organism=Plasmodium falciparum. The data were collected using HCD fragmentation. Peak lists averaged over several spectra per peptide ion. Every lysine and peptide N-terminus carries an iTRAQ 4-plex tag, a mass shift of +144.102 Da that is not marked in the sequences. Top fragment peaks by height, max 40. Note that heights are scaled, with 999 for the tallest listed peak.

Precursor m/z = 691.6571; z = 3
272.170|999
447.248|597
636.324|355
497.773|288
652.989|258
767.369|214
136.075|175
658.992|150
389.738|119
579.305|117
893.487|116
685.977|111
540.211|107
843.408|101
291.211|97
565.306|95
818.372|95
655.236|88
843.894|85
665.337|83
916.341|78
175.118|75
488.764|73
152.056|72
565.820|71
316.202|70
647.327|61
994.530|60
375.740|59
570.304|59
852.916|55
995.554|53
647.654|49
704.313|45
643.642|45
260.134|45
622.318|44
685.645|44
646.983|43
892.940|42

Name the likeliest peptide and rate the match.
DKVFDTYNFDST[Phospho]PR
Match confidence: 85%
Other contenders: DKVFDTYNFDS[Phospho]TPR (confidence 15%)
The site of the modification is ambiguous.

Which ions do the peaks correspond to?
136.075 → imm. Y
175.118 → y_1
260.134 → b_1
272.170 → y_2
316.202 → b_3^2
389.738 → b_4^2
447.248 → b_5^2
488.764 → b_6-18^2
497.773 → b_6^2
540.211 → y_4
570.304 → b_7-18^2
579.305 → b_7^2
636.324 → b_8^2
655.236 → y_5
658.992 → parent-98^3
685.645 → parent-18^3
685.977 → parent-17^3
767.369 → b_10^2
818.372 → y_7-98
893.487 → b_5
916.341 → y_7
994.530 → b_6

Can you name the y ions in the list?
y1, y2, y4, y5 and y7.